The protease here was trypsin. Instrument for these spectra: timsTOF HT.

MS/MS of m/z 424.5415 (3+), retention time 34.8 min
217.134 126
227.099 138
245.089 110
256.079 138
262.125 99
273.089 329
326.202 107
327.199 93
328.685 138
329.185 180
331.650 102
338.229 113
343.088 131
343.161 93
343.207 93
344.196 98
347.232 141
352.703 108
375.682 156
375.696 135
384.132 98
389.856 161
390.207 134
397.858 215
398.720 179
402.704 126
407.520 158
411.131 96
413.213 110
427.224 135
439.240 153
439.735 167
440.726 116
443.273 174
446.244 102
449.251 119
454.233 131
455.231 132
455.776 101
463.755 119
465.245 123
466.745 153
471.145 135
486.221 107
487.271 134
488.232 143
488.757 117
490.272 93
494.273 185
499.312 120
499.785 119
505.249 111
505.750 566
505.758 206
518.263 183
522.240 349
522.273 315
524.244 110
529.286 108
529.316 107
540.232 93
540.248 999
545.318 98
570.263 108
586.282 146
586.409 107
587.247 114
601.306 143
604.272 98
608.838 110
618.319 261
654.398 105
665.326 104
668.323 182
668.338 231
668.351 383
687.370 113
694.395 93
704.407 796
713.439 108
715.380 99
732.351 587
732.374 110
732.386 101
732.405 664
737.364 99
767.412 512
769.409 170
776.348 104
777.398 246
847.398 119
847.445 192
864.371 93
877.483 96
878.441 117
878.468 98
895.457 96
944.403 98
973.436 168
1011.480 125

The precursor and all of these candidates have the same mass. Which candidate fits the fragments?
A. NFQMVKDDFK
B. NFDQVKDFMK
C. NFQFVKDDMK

Select B (NFDQVKDFMK). Matching the b and y ions to the spectrum gives 2 for A, 8 for B and 1 for C.

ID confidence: very high
Assignments: 245.089 b2-NH3 | 343.161 int. DQV | 375.696 y6-NH3++ | 439.240 y7-H2O++ | 505.750 y8++ | 522.240 y4-H2O | 540.248 y4 | 587.247 b5-NH3 | 604.272 b5 | 668.338 y5 | 732.374 b6 | 767.412 y6 | 847.398 b7 | 878.441 y7-NH3 | 895.457 y7